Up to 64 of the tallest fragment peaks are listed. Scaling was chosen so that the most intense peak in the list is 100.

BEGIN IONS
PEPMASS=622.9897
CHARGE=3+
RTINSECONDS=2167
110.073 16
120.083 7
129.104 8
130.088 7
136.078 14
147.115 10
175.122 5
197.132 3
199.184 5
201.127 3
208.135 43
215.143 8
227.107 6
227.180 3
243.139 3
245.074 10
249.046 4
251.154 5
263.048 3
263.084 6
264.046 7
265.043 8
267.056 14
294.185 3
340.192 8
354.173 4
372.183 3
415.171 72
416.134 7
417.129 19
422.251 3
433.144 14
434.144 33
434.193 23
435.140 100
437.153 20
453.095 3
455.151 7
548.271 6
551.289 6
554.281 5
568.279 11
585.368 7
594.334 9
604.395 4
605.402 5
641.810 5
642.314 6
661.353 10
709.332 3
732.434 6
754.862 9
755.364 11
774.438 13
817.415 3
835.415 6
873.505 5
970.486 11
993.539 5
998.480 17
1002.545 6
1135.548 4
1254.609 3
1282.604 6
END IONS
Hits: {"IREWYSYHFPELVK": 0.90}
Formula: C91H127N21O22
Calculated mass: 1865.9465 Da
Precursor error: +0.4 ppm
Explained intensity: 24%
From protein: Nucleolar protein 56 (Nop56, Q8IGT5)
Protein positions: 190-203
Residues the ladder does not order: I1-S6, P10-E11, L12-V13
Labelled peaks:
110.073	imm(H)
120.083	imm(F)
129.104	y_1-H2O
130.088	y_1-NH3
136.078	imm(Y)
147.115	y_1
551.289	y_9-H2O(2+)
568.279	b_8(2+)
585.368	y_5
641.810	b_9(2+)
642.314	b_9(2+) M+1
732.434	y_6
754.862	b_11(2+)
755.364	b_11(2+) M+1
817.415	b_6-H2O
835.415	b_6
970.486	a_7
998.480	b_7
1135.548	b_8
1282.604	b_9

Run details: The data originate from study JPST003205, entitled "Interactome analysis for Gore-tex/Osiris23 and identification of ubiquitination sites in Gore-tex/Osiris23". The sample was prepared from Drosophila melanogaster. Recorded for this sample: strain: Schneider 2 (S2) cells; material: cultured cells; medium: Sf-900II serum-free medium. The protease here was trypsin.